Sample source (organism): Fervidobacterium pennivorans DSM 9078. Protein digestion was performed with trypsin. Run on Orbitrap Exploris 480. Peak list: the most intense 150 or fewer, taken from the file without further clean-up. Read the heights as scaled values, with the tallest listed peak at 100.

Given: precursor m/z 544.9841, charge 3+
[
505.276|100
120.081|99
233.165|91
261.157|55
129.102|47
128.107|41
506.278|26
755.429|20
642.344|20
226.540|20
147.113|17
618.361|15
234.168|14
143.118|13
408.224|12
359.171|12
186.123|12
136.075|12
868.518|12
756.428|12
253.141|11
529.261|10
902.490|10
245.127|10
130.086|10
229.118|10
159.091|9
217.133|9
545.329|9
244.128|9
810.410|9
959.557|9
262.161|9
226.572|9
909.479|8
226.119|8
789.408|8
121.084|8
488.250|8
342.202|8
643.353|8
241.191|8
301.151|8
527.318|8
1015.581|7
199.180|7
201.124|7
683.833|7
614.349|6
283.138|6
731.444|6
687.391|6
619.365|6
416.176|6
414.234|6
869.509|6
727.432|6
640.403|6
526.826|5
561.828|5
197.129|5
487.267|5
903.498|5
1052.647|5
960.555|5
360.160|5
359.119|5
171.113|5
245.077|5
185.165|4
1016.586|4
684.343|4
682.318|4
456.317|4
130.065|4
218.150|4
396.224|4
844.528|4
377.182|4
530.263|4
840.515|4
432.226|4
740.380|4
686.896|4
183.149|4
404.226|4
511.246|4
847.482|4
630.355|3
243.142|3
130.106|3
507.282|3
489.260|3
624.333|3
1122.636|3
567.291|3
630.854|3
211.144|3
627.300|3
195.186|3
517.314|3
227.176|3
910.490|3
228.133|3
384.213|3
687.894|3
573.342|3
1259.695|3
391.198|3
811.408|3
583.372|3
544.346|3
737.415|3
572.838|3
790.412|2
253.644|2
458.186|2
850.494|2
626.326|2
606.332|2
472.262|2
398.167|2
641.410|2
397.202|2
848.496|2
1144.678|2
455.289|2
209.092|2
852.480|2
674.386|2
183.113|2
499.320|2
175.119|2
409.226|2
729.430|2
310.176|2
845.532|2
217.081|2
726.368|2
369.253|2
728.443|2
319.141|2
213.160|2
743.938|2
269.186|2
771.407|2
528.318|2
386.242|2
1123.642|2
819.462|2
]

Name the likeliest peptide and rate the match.
FIIDGKDLLIPFNK
Assignment confidence: 99%
Other candidates: nothing close

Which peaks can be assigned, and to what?
147.113 (y1 +K), 408.224 (y3 +FN), 505.276 (y4 +P), 253.141 (y4^2), 618.361 (y5 +I), 731.444 (y6 +L), 844.528 (y7 +L), 959.557 (y8 +D), 1144.678 (y10 +GK), 572.838 (y10^2), 1259.695 (y11 +D), 630.355 (y11^2), 261.157 (b2 +FI), 674.386 (b6), 789.408 (b7 +D), 902.490 (b8 +L), 1015.581 (b9 +L), 686.896 (b12^2 +IPF), 129.102 (y1-18), 130.086 (y1-17), 244.128 (y2-17), 391.198 (y3-17), 487.267 (y4-18), 488.250 (y4-17), 771.407 (b7-18), 233.165 (a2), 183.149 (internal IP-28), 186.123 (internal GK), 199.180 (internal II-28), 201.124 (internal ID-28), 211.144 (internal IP), 217.133 (internal PF-28), 227.176 (internal II), 229.118 (internal ID), 245.127 (internal PF), 301.151 (internal DGK), 342.202 (internal IID), 359.171 (internal PFN), 414.234 (internal IDGK), 416.176 (internal DGKD), 455.289 (internal DLLI), 120.081 (imm F), 121.084 (imm F M+1), 130.106 (y1-18 M+1), 234.168 (a2 M+1), 253.644 (y4^2 M+1), 262.161 (b2 M+1), 409.226 (y3 M+1), 506.278 (y4 M+1), 507.282 (y4 M+2), 573.342 (y10^2 M+1), 619.365 (y5 M+1), 630.854 (y11^2 M+1), 687.391 (b12^2 M+1), 687.894 (b12^2 M+2), 790.412 (b7 M+1), 845.532 (y7 M+1), 903.498 (b8 M+1), 960.555 (y8 M+1), 1016.586 (b9 M+1)

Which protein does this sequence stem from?
DNA polymerase III PolC-type (polC, H9UEM6), residues 1323 to 1336.

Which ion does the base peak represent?
m/z 505.276 is assigned as y4, that is, the last 4 residues (PFNK), charge 1+.

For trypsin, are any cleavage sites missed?
1 missed, following K6.

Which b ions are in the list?
b2, b6, b7, b8, b9 and b12.